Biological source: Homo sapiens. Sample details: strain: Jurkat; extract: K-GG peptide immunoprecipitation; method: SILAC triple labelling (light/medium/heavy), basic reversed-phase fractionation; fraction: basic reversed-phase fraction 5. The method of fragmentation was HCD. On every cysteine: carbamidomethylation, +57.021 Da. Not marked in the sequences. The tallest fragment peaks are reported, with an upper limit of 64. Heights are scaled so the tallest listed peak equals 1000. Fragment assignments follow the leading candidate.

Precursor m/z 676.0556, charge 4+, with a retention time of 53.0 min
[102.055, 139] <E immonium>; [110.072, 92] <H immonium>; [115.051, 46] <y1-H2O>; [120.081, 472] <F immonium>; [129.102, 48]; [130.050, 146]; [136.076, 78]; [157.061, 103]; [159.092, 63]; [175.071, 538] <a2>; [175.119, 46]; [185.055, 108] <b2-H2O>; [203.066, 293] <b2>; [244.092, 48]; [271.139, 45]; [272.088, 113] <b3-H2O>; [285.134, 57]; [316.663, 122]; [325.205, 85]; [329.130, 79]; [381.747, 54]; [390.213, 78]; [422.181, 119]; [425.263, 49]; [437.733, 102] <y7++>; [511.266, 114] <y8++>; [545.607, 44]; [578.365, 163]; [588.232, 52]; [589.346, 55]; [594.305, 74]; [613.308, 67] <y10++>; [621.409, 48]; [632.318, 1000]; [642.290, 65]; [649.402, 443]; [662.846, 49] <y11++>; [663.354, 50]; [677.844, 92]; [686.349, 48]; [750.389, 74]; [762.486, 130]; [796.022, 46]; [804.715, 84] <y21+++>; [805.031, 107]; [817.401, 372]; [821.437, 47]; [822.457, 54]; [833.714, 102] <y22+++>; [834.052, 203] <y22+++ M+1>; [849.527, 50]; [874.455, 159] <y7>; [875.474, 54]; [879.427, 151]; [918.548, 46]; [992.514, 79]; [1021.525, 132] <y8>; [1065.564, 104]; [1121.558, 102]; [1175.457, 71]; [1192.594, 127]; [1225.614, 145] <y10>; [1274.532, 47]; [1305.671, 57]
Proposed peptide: DSSGNETHFTGN[Deamidated]EVGFFKPISCRN
Probability correct: 40%
Alternatives: DSSGN[Deamidated]ETHFTGNEVGFFKPISCRN - 40%; DSSGNETHFTGNEVGFFKPISCRN as its M+1 isotope - 5%
Protein: TM2 domain-containing protein 1 (TM2D1, Q9BX74) | Protein positions: 92-115 | Species: Homo sapiens